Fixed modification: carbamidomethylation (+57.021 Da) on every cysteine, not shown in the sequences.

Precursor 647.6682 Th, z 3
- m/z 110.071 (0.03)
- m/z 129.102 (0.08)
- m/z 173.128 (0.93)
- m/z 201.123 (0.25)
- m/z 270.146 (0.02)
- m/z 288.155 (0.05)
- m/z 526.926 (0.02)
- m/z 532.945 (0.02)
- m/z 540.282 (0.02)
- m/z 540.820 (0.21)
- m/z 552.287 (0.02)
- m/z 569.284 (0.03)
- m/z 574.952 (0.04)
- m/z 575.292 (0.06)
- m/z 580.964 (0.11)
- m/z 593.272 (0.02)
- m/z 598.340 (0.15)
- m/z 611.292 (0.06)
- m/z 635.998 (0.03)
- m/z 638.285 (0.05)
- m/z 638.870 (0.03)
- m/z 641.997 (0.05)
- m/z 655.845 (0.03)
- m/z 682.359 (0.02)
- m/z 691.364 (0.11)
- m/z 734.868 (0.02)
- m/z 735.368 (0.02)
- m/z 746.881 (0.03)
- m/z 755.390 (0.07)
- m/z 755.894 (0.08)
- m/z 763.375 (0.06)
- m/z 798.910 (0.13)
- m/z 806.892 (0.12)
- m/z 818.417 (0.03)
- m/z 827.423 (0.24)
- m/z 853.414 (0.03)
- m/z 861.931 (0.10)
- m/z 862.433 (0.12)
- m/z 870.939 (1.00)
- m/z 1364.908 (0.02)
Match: SLSGSQADDHIARRTAQK (prob. 90%)
Modified residues: none
Molecular formula: C78H133N29O29
Calculated mass: 1939.9824 Da
Share of listed intensity explained: 85%
Source protein: Dihydropyrimidinase-related protein 4 (DPYSL4, O14531)
Taxon: Homo sapiens
Measured neutral mass: 1939.983 Da
Specificity: one end was not made by the enzyme
Annotation:
- m/z 110.071 (0.03) immonium H
- m/z 129.102 (0.08) y1-18
- m/z 173.128 (0.93) a2
- m/z 201.123 (0.25) b2
- m/z 270.146 (0.02) b3-18
- m/z 288.155 (0.05) b3
- m/z 526.926 (0.02) ?
- m/z 532.945 (0.02) ?
- m/z 540.282 (0.02) ?
- m/z 540.820 (0.21) y9^2
- m/z 552.287 (0.02) ?
- m/z 569.284 (0.03) ?
- m/z 574.952 (0.04) ?
- m/z 575.292 (0.06) ?
- m/z 580.964 (0.11) y16^3
- m/z 593.272 (0.02) ?
- m/z 598.340 (0.15) y10^2
- m/z 611.292 (0.06) ?
- m/z 635.998 (0.03) ?
- m/z 638.285 (0.05) ?
- m/z 638.870 (0.03) ?
- m/z 641.997 (0.05) precursor-17^3
- m/z 655.845 (0.03) y11^2
- m/z 682.359 (0.02) y12-18^2
- m/z 691.364 (0.11) y12^2
- m/z 734.868 (0.02) ?
- m/z 735.368 (0.02) ?
- m/z 746.881 (0.03) y13-17^2
- m/z 755.390 (0.07) y13^2
- m/z 755.894 (0.08) y13^2+i
- m/z 763.375 (0.06) ?
- m/z 798.910 (0.13) y14^2
- m/z 806.892 (0.12) ?
- m/z 818.417 (0.03) y15-18^2
- m/z 827.423 (0.24) y15^2
- m/z 853.414 (0.03) ?
- m/z 861.931 (0.10) y16-18^2
- m/z 862.433 (0.12) y16-17^2
- m/z 870.939 (1.00) y16^2
- m/z 1364.908 (0.02) ?

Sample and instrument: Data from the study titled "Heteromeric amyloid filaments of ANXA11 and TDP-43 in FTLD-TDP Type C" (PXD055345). Source organism: Homo sapiens. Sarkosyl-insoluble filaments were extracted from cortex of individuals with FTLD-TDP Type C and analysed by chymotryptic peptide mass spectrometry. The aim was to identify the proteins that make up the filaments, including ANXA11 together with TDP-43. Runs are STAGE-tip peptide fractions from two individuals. Sample conditions: material: prefrontal cortex, sarkosyl-insoluble filament extract; clinical group: FTLD-TDP type C; extract: sarkosyl-insoluble, chymotrypsin digest; fraction: 3. The digest was prepared with chymotrypsin. The instrument in this experiment was Q Exactive Plus; ions were fragmented by HCD.